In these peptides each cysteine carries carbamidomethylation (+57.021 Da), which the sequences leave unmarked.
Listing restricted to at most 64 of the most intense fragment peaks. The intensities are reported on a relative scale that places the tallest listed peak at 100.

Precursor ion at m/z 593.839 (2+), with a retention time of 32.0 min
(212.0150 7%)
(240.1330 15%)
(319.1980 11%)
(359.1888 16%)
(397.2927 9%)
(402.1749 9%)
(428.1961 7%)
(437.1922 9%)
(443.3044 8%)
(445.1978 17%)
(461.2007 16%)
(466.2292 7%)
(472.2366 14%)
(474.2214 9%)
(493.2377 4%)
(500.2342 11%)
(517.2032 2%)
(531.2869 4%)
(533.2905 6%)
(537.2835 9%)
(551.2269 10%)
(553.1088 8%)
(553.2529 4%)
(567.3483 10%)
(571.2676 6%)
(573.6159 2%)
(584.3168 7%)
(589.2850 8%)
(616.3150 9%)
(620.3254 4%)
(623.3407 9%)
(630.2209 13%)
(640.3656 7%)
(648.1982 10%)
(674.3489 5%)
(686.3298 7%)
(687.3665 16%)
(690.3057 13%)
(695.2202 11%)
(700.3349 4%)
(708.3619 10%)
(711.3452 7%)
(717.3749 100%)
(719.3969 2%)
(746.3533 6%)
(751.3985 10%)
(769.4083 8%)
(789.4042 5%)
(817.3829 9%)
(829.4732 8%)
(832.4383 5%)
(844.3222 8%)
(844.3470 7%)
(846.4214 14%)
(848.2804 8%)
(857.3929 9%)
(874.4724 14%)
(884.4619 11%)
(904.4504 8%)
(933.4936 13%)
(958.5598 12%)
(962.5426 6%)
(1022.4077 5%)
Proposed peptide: DLLKPSDVTAK (confidence 99%)
PTMs: none; Chemical formula: C52H91N13O18; Share of listed intensity explained: 30%; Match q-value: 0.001; Precursor neutral mass: 1185.663 Da
Peak labels: 319.20: y3 | 359.19: y7^2+ | 500.23: int PSDVT | 533.29: y5 | 567.35: b5 | 571.27: int PSDVTA | 620.33: y6 | 717.37: y7 | 751.40: b7-H2O | 769.41: b7 | 958.56: y9

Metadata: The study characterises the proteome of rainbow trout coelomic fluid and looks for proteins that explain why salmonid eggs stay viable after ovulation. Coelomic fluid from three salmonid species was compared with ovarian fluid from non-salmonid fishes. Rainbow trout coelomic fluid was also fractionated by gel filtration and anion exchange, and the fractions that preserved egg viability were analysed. enzyme=trypsin. MS used: timsTOF Pro.